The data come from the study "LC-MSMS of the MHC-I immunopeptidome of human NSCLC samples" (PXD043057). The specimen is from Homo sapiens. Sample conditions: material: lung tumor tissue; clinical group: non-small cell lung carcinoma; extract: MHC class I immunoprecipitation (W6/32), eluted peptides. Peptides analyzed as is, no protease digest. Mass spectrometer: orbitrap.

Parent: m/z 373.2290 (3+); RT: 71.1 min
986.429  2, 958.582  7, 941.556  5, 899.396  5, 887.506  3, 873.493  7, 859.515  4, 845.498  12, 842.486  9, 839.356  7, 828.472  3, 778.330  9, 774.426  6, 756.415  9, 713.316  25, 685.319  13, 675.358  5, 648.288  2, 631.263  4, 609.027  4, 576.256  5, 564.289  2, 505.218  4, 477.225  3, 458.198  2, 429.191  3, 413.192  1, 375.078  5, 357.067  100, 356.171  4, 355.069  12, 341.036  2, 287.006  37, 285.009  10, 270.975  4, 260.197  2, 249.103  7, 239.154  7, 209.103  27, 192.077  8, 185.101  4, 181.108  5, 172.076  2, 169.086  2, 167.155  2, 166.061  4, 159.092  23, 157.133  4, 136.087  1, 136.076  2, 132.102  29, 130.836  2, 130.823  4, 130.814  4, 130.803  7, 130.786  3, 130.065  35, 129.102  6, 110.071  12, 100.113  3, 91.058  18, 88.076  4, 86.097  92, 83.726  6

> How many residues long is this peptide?
9 residues in total.

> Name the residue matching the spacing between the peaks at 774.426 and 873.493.
The spacing comes out at 99.067. That corresponds to valine (V), residue mass 99.068.

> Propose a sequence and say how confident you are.
- QRDFKVVLL [probable, 95%]

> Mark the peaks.
imm. L/I 86.097; y1 132.102; b5 675.358; b6-H2O 756.415; b6 774.426; a7 845.498; b7 873.493
Another precursor seems to contribute: AHFGYHWSL, 3+, precursor 373.18. Ions: b2 209.103; b3 356.171; b4 413.192; b5 576.256; b6 713.316; b7 899.396; b8 986.429